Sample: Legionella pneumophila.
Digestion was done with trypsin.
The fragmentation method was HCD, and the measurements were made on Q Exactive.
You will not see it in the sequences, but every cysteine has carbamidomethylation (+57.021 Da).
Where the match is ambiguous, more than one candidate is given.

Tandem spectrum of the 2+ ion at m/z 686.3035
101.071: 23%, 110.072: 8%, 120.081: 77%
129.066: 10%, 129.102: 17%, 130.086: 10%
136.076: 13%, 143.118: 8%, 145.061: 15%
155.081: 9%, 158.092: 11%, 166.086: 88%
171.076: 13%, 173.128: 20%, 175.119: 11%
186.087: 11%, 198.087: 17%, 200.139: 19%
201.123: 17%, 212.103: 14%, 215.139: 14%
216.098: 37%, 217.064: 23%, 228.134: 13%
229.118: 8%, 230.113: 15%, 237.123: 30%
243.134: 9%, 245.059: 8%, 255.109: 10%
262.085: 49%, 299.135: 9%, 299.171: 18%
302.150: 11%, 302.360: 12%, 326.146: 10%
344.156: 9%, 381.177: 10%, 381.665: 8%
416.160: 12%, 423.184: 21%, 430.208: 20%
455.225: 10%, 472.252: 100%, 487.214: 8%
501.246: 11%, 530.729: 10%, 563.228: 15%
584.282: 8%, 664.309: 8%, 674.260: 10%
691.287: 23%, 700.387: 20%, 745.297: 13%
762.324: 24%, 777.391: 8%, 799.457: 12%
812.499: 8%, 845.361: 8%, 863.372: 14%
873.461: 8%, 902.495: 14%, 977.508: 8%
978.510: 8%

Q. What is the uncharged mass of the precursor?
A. It comes to 1370.592 Da, via (m/z − 1.00728) × 2.

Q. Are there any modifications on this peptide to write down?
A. Yes, namely oxidation on M1.

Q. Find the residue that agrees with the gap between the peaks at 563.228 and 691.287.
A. They sit 128.059 apart, and that matches glutamine (Q) (residue mass 128.059).

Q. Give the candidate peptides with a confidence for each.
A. M[Oxidation]NPGFQATQSGAF
Assignment confidence: almost certain

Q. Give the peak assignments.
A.
101.071,imm. Q
120.081,imm. F
166.086,y1
198.087,b2-CH4SO
216.098,int SGA
237.123,y2
245.059,b2-NH3
262.085,b2
302.150,int PGF
344.156,int QSGA
381.177,y4
416.160,b4
430.208,int PGFQ
501.246,int PGFQA
563.228,b5
674.260,b6-NH3
691.287,b6
745.297,b7-NH3
762.324,b7
845.361,b8-H2O
863.372,b8

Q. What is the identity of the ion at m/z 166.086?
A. At m/z 166.086: y1, corresponding to the last residue (F), charge 1+.